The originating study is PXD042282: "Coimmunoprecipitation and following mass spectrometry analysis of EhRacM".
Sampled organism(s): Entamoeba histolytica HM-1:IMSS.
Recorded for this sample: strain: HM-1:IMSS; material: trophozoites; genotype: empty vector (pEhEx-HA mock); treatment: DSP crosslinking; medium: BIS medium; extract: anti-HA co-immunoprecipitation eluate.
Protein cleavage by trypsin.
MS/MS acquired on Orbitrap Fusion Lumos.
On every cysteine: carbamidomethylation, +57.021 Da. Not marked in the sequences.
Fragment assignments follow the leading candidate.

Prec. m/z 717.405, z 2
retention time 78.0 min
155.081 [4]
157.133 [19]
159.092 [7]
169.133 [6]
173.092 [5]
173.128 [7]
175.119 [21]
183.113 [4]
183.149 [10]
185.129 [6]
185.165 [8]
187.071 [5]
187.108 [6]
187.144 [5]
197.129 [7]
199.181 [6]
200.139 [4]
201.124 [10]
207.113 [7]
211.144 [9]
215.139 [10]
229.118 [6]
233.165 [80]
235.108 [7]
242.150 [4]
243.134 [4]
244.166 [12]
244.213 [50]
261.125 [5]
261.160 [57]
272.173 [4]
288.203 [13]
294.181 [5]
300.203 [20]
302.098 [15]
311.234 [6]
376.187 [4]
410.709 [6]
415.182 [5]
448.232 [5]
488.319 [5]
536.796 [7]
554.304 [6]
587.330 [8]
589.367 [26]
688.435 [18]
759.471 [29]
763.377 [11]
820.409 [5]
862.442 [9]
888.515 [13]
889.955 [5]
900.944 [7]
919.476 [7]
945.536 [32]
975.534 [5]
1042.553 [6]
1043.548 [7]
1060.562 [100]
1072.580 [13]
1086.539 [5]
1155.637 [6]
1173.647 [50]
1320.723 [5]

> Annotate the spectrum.
175.12 is y1 +R | 288.20 is y2 +I | 488.32 is y4 +SI | 589.37 is y5 +T | 688.44 is y6 +V | 759.47 is y7 +A | 888.52 is y8 +E | 945.54 is y9 +G | 1060.56 is y10 +N(deam) | 1173.65 is y11 +L | 587.33 is y11²⁺ | 1320.72 is y12 +F | 261.16 is b2 +LF | 1042.55 is y10-H2O | 1155.64 is y11-H2O | 233.17 is a2 | 173.13 is int(VT-CO) | 183.11 is int(VT-H2O) | 187.07 is int(GE) | 201.12 is int(VT) | 229.12 is int(LN(deam)) | 302.10 is int(N(deam)GE) | 376.19 is int(FLN(deam)) | 415.18 is int(LN(deam)GE) | 1043.55 is y10-H2O+i

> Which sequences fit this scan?
LFLN(deam)GEAVTSIIR (confident, 99%)

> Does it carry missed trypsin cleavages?
No missed sites.

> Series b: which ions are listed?
b2.

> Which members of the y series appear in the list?
y1, y2, y4, y5, y6, y7, y8, y9, y10, y11 and y12.